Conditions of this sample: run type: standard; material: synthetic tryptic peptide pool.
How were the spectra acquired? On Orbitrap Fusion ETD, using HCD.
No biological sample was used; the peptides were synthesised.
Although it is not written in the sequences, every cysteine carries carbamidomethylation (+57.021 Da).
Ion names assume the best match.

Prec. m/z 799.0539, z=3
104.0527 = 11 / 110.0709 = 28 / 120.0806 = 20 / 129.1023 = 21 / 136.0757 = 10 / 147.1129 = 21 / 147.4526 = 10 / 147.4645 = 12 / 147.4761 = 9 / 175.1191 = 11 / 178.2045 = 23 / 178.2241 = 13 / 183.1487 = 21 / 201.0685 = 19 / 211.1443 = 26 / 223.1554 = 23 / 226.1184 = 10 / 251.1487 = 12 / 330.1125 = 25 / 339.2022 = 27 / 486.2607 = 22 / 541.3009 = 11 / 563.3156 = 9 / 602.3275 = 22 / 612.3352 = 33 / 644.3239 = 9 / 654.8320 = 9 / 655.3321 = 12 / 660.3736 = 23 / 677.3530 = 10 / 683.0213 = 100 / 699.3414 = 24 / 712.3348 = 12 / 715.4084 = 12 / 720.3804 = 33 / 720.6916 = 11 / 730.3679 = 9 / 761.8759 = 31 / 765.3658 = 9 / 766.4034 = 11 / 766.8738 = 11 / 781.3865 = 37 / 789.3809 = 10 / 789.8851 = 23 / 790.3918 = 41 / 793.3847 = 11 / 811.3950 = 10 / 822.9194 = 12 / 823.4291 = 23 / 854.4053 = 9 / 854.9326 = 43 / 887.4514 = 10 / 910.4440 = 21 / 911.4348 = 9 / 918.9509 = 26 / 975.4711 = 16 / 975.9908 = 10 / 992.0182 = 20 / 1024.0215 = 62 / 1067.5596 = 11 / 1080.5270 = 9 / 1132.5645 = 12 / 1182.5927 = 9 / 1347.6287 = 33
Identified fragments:
y1 +R 175.1191
y6 602.3275
y7 +L 715.4084
y12 2+ 654.8320
y13 2+ +D 712.3348
y14 2+ +V 761.8759
y15 2+ +V 811.3950
y16 2+ +S 854.9326
y17 2+ +Q 918.9509
y18 2+ +L 975.4711
y19 2+ +P 1024.0215
y19 3+ 683.0213
y16-CH4SO 2+ 822.9194
y17-NH3 2+ 910.4440
y19-CH4SO 2+ 992.0182
b2-H2O 201.0685
b3-H2O 330.1125
b8-H2O 854.4053
int PLQ 339.2022
Imm-M 104.0527
Imm-H 110.0709
y12 2+ M+1 655.3321
y16-CH4SO 2+ M+1 823.4291
Likeliest peptide: MSEPLQSVVDHM(ox)ATHLGVSPSR isolated at M+1
Reliability: fairly high
Alternative assignments: n/a
Modifications: oxidation on M12 | Chemical formula: C100H164N30O34S2 | Explained intensity: 45% | Backbone bonds with an ion: 11 of 21 | Residues whose order the peaks leave open: M1-E3, H11-H15, G17-S21